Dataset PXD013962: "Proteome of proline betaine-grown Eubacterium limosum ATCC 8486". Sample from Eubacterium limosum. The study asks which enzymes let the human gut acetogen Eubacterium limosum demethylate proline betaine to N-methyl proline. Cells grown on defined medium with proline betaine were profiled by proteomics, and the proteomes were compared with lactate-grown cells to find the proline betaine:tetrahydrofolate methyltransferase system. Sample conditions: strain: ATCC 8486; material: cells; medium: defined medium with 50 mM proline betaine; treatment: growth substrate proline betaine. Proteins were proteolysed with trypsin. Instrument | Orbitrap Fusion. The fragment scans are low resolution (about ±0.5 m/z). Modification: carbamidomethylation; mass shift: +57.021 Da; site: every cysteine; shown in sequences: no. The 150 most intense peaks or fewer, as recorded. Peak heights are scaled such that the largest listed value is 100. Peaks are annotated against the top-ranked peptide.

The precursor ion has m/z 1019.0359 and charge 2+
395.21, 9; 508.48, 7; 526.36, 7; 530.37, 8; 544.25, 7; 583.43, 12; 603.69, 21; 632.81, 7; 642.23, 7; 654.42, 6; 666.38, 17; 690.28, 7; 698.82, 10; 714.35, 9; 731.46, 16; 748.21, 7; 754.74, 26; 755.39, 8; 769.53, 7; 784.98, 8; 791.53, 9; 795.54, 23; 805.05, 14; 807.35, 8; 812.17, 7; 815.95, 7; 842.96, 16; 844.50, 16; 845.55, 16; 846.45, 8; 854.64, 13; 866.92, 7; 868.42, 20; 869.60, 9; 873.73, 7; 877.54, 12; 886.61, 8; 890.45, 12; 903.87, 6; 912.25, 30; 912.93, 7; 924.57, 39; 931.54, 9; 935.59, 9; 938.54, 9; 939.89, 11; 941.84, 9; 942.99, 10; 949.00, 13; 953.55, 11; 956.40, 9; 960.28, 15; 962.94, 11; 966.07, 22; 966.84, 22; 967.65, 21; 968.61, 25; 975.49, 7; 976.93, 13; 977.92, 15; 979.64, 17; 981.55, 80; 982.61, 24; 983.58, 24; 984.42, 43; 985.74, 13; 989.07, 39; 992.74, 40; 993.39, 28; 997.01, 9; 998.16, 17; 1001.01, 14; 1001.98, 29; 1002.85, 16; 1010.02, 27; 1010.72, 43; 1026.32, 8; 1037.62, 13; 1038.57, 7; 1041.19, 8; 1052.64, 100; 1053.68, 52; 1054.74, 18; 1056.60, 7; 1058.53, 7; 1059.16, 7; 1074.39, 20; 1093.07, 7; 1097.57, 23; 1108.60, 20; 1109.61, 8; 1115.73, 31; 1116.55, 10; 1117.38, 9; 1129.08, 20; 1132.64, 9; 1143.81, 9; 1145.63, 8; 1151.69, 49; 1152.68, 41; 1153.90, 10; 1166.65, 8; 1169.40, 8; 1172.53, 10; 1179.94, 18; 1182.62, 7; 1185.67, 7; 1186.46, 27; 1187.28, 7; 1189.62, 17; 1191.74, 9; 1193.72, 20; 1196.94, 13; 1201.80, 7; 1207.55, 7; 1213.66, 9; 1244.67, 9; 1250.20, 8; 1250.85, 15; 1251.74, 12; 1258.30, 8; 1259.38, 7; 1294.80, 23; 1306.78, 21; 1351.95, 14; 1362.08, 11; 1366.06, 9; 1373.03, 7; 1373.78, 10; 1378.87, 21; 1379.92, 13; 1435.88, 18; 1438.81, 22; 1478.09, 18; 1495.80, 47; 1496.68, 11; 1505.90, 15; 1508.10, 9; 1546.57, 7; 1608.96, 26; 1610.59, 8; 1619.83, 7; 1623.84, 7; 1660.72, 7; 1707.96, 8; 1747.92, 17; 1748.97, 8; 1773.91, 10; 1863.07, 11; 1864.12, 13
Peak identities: 530.37 -> b5 | 714.35 -> y6-NH3 | 731.46 -> y6 | 754.74 -> y13^2 | 769.53 -> b7-H2O | 812.17 -> y14^2 | 844.50 -> y7 | 868.42 -> b8-H2O or y15^2 | 886.61 -> b8 | 912.25 -> y16^2 | 968.61 -> b9-NH3 | 981.55 -> y8 | 982.61 -> y8 isotope | 985.74 -> b9 | 1010.02 -> parent-H2O^2 | 1052.64 -> y9 | 1053.68 -> y9 isotope | 1056.60 -> b10 | 1151.69 -> y10 | 1152.68 -> y10 isotope | 1193.72 -> b11 | 1250.85 -> y11 | 1251.74 -> y11 isotope | 1306.78 -> b12 | 1378.87 -> y12 | 1379.92 -> y12 isotope | 1505.90 -> b14 | 1747.92 -> b16 | 1748.97 -> b16 isotope | 1863.07 -> b17 | 1864.12 -> b17 isotope
Putative peptide: LTSLDEQVVAHLQALEDR
Chance of being right: 99%
Mods: none
Molecular formula: C87H145N25O31
Monoisotopic mass: 2036.0538 Da
Mass error: +1.7 ppm
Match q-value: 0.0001
Protein match: Selenium metabolism protein (B2M23_18795, A0AAC9QXB4)
Location: 142-159
Taxon: Eubacterium limosum
Measured neutral mass: 2036.057 Da
Residues whose order the peaks leave open: L1-T2, S3-L4, Q13-A14, L15-E16